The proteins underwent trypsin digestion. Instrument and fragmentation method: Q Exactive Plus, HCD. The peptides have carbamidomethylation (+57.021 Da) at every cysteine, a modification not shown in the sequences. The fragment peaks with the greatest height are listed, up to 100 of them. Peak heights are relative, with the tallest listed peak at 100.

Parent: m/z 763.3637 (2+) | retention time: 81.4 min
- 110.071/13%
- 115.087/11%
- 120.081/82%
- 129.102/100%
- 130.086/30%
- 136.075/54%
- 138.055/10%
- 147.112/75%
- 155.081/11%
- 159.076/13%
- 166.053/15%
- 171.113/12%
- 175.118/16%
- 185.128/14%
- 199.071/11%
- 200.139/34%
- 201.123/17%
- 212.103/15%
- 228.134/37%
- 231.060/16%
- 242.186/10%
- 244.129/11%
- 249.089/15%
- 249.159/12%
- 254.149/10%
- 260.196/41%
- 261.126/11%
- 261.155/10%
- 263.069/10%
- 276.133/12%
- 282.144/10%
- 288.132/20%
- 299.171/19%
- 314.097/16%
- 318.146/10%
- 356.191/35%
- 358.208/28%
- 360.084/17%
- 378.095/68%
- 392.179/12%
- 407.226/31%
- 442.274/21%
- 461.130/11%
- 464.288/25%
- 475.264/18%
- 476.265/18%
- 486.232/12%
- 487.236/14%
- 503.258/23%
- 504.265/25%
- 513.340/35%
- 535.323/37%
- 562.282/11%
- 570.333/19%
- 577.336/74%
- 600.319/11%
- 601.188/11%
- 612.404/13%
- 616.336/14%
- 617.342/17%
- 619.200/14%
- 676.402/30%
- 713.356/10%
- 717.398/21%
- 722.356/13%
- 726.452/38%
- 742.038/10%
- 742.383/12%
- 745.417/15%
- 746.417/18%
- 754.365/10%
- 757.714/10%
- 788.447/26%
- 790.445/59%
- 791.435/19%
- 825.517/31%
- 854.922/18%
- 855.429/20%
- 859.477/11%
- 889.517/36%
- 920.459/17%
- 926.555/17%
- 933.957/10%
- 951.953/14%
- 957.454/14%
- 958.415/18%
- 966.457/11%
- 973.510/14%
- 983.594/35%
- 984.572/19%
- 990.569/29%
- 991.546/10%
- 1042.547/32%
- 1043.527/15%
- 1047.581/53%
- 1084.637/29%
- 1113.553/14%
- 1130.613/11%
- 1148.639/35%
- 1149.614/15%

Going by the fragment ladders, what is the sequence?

With m/z 763.3637 and charge 2+, the precursor has a neutral mass of 1524.713 Da.

The y series is read from the C-terminus and starts from water plus a proton (19.018):
y1 147.112: +128.094 = K
y2 260.196: +113.084 = L/I
y3 407.226: +147.030 = M(+15.99)
y5 577.336: +170.110 = a gap (could be A + V, or G + L/I, in either order)
y6 676.402: +99.066 = V
y7 790.445: +114.043 = N
y8 889.517: +99.072 = V
y9 990.569: +101.052 = T
y10 1047.581: +57.012 = G
y11 1148.639: +101.058 = T
Remaining mass between the last y ion and MH+: 377.08 = an unassigned stretch

b ladder from the N-terminus, baseline proton = 1.007:
b2 231.060: +230.053 = a mass that would fit D + D
b3 378.095: +147.035 = M(+15.99)

The steps fix [230.053]M[Oxidation]TGTVNV[170.110]M[Oxidation]LK, where a mass stands for residues that they leave open. Mass does not tell L from I, so L stands for either.

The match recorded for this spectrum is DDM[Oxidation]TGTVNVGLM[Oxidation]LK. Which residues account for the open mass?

- DD: calculated 230.054, observed 230.053
- GL: calculated 170.106, observed 170.110
The peptide's calculated mass is 1524.716 Da.

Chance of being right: 0.99
Fragment matches: {"129.102": "y1-H2O", "147.112": "y1", "577.336": "y5", "378.095": "b3", "790.445": "y7", "1047.581": "y10", "260.196": "y2", "726.452": "y7-CH4SO", "889.517": "y8", "513.340": "y5-CH4SO", "1148.639": "y11", "825.517": "y8-CH4SO", "407.226": "y3", "676.402": "y6", "130.086": "y1-NH3", "990.569": "y9", "1084.637": "y11-CH4SO", "360.084": "b3-H2O", "231.060": "b2", "314.097": "b3-CH4SO", "619.200": "b6-H2O", "612.404": "y6-CH4SO", "461.130": "b4-H2O", "1130.613": "y11-H2O", "242.186": "y2-H2O", "754.365": "p-H2O²⁺", "318.146": "internal GLM[Oxidation]"}